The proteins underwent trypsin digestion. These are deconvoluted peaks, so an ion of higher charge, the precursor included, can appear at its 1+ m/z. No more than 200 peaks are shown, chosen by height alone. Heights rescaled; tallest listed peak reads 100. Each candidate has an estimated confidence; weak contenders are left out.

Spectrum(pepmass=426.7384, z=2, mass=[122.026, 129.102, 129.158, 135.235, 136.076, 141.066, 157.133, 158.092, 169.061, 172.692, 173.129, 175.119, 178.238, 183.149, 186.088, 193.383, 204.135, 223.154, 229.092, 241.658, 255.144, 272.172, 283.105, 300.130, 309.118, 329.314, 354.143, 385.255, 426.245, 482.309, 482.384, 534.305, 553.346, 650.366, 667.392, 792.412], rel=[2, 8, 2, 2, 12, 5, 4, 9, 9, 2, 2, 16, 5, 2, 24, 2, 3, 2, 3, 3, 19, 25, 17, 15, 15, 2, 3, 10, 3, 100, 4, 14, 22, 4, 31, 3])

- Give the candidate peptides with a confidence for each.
  1. ANNAPLPR (confidence 99%)

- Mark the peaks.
  482.309 [y4], 667.392 [y6], 272.172 [y2], 186.088 [b2], 553.346 [y5], 255.144 [y2-NH3], 283.105 [b3-NH3], 175.119 [y1], 300.130 [b3], 385.255 [y3], 169.061 [b2-NH3], 158.092 [a2], 650.366 [y6-NH3], 229.092 [internal NN], 354.143 [b4-NH3], 241.658 [y4^2]

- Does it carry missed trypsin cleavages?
  Count: 0.

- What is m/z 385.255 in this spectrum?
  Assignment for m/z 385.255: y3, i.e. the last 3 residues (LPR), charge 1+.

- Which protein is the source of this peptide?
  Uncharacterized protein LOC113504293 isoform X1 (LOC113504293, A0A7E5WNM7, Trichoplusia ni), residues 555 to 562.